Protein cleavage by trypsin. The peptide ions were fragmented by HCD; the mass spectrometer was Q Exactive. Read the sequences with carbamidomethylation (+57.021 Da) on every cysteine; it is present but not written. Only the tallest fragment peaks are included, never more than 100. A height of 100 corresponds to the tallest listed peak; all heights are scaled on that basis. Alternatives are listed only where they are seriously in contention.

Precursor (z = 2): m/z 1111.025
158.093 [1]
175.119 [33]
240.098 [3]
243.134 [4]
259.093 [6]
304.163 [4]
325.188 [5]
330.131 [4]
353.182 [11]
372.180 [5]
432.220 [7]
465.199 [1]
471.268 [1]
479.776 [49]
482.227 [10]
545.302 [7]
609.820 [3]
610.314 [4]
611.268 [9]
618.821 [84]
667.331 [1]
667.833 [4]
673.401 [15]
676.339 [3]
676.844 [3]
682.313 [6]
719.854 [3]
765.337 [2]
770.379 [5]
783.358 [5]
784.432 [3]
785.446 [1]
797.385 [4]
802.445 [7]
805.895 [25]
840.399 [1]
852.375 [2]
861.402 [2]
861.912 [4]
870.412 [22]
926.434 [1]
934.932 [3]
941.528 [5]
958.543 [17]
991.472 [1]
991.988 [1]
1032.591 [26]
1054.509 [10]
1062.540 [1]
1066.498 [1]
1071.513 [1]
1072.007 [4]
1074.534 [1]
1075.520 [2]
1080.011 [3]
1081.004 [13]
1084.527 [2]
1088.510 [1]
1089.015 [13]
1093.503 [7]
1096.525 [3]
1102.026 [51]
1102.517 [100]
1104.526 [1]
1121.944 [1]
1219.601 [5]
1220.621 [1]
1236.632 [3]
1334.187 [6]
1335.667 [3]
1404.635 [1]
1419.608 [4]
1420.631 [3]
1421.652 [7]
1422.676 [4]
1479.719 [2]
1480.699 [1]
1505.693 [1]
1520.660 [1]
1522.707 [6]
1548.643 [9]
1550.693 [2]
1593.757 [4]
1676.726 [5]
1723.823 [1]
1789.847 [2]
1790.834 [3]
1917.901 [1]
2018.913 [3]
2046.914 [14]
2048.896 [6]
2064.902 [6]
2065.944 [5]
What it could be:
1) [Gln->pyro-Glu]-QQIEEATSDYDREKLQER: 0.99
Modifications: cyclisation to pyroglutamate on the N-terminus
Theoretical neutral mass: 2220.0295 Da
Order taken from the database: Q1-Q2, Y10-D11
Assignments: y1-NH3 (158.09) | y1 (175.12) | b2 (240.10) | IE internal (243.13) | EE internal (259.09) | y2 (304.16) | a3 (325.19) | EEA internal (330.13) | b3 (353.18) | IEE internal (372.18) | y3 (432.22) | b4-NH3 (465.20) | b4 (482.23) | y4 (545.30) | y9-H2O^2 (609.82) | y9-NH3^2 (610.31) | b5 (611.27) | y9^2 (618.82) | y10-H2O^2 (667.33) | y10-NH3^2 (667.83) | y5 (673.40) | y10^2 (676.34) | y10^2 isotope (676.84) | b6 (682.31) | y11^2 (719.85) | b7-H2O (765.34) | y12^2 (770.38) | b7 (783.36) | y6-H2O (784.43) | y13-NH3^2 (797.39) | y6 (802.45) | y13^2 (805.90) | b8-H2O (852.38) | y14-H2O^2 (861.40) | y14-NH3^2 (861.91) | y14^2 (870.41) | y15-NH3^2 (926.43) | y15^2 (934.93) | y7-NH3 (941.53) | y7 (958.54) | y16^2 (991.47) | prec-H2O^2 (1102.03) | prec-NH3^2 (1102.52) | y9-NH3 (1219.60) | y9 (1236.63) | b12 (1419.61) | y11-NH3 (1421.65) | a13 (1520.66) | y12-NH3 (1522.71) | b13 (1548.64) | y13-NH3 (1593.76) | b14 (1676.73) | b15 (1789.85) | b16 (1917.90) | b17 (2046.91)